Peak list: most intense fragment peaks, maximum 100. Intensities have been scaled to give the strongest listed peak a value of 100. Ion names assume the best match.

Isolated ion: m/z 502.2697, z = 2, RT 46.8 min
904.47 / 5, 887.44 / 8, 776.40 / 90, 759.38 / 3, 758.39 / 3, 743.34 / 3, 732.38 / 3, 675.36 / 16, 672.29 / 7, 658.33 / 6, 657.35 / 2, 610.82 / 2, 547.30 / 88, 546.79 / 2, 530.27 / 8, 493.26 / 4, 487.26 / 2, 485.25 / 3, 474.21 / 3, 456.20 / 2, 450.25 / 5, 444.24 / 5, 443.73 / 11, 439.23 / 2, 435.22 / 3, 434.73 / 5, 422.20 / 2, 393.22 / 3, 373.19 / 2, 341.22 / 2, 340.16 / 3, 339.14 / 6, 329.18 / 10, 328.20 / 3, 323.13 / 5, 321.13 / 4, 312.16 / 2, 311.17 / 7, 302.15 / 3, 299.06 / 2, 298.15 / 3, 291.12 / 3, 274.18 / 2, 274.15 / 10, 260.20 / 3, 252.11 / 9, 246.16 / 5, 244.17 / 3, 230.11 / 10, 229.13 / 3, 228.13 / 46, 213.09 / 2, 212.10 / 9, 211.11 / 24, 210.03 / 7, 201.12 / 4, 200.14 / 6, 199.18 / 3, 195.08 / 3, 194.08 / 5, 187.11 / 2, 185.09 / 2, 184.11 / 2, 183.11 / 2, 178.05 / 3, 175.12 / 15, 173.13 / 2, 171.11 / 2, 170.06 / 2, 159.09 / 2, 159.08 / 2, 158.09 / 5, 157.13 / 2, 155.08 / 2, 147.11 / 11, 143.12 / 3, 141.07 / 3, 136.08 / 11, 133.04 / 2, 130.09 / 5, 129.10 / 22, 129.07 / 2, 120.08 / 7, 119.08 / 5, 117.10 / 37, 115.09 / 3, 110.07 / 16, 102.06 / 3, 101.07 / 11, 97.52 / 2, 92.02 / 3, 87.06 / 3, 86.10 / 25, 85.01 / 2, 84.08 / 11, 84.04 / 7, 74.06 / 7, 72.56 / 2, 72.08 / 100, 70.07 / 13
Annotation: 175.12 is y1+ +R; 246.16 is y2+ +A; 393.22 is y3+ +F; 450.25 is y4+ +G; 547.30 is y5+ +P; 274.15 is y5++; 675.36 is y6+ +Q; 776.40 is y7+ +T; 904.47 is y8+ +Q; 228.13 is b2+ +VQ; 329.18 is b3+ +T; 758.39 is b7+; 158.09 is y1-NH3+; 530.27 is y5-NH3+; 658.33 is y6-NH3+; 759.38 is y7-NH3+; 887.44 is y8-NH3+; 443.73 is y8-H2O++; 211.11 is b2-NH3+; 311.17 is b3-H2O+; 312.16 is b3-NH3+; 439.23 is b4-H2O+; 200.14 is a2+; 493.26 is precursor-H2O++; 155.08 is internal-PG; 212.10 is internal-QT-H2O; 230.11 is internal-QT; 302.15 is internal-PGF; 373.19 is internal-PGFA; 70.07 is P immonium; 72.08 is V immonium; 74.06 is T immonium; 84.04 is Q-NH3 immonium; 101.07 is Q immonium; 120.08 is F immonium
Peptide call: VQTQPGFAR
Estimated probability: 99%
Mods: none | Chemical formula: C44H70N14O13 | Monoisotopic mass: 1002.5247 Da | Order not fixed by the main ion series: none

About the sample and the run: Organism(s): Arabidopsis thaliana. GFP-trap magnetic IP from ground seedlings, on-bead trypsin digestion, nanoLC-MS/MS on Q Exactive Plus with EASY-nanoLC 1000; Mascot and Proline spectral counts. Experimental condition: material: seedlings, GFP immunoprecipitate. The protease used was trypsin. Acquisition was done on Q Exactive Plus.